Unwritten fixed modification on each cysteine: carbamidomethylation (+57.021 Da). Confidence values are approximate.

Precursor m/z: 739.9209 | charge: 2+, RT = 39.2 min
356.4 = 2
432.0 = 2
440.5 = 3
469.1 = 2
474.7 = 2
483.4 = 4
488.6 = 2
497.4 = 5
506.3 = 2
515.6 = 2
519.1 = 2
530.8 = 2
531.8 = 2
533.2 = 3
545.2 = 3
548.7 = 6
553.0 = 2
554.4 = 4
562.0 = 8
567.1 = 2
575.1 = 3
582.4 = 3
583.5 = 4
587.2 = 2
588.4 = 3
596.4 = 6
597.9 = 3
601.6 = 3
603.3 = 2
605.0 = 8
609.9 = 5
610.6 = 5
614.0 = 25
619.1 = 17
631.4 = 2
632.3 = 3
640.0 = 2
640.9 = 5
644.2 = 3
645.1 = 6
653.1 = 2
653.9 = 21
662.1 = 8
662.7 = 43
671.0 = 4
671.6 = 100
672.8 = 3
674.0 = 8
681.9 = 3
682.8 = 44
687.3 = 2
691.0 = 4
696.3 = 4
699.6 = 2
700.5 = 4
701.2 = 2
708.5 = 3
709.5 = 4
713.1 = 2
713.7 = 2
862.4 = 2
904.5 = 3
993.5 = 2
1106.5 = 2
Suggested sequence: DRFRGKHIILSH (0.99)
PTMs: none | Elemental formula: C66H107N23O16 | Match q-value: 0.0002 | Protein match: Putative alpha,alpha-trehalose-phosphate synthase [UDP-forming] 106 kDa subunit (SPAC2E11.16c, O14081) | Location: 451-462 | Organism: Schizosaccharomyces pombe | Precursor neutral mass: 1477.827 Da | Order not fixed by the main ion series: R2-R4, K6-H7
Ions assigned:
582.4,y5
904.5,y8
682.8,y11^2+
632.3,b5
619.1,b10^2+
662.7,b11^2+

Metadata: Sample from Schizosaccharomyces pombe OY26. Conditions of this sample: strain: oy26; material: whole cell lysate; extract: in-gel digest with AspN. Proteolysis was carried out with Asp-N. Fragmentation was carried out by CID, with LTQ Orbitrap Elite as the instrument. Fragment masses are of low resolution, good to about 0.5 m/z.